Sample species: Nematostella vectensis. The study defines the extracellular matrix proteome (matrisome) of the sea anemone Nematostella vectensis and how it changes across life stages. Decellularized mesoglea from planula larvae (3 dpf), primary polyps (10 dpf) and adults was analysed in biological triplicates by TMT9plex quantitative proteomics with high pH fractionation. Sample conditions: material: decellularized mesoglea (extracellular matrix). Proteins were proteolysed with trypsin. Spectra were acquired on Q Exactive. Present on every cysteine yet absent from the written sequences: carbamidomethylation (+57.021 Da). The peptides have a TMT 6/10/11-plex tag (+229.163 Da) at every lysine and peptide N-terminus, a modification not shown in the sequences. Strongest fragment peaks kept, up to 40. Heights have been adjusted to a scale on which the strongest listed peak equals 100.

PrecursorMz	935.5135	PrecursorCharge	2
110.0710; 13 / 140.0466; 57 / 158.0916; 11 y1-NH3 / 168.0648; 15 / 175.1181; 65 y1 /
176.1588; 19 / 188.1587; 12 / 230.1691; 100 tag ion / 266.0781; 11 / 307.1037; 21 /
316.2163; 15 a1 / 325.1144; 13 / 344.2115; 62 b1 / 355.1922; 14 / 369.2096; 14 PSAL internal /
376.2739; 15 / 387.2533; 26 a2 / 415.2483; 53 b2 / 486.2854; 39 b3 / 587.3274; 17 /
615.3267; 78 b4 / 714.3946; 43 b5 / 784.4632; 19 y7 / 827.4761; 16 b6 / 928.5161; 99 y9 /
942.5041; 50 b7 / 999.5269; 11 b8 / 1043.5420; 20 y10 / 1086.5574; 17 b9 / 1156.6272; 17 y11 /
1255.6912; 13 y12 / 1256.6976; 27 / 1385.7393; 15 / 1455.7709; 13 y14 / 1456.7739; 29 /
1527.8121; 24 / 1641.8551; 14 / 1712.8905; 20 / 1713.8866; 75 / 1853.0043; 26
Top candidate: NAAEVLDGSPSALQLR
Confidence: 99%
Modifications: only the fixed ones | Molecular formula: C77[13C]4H137N22[15N]O27 | Calculated monoisotopic mass: 1869.0159 Da | Bond coverage: 10 of 15 | Observed mass: 1869.012 Da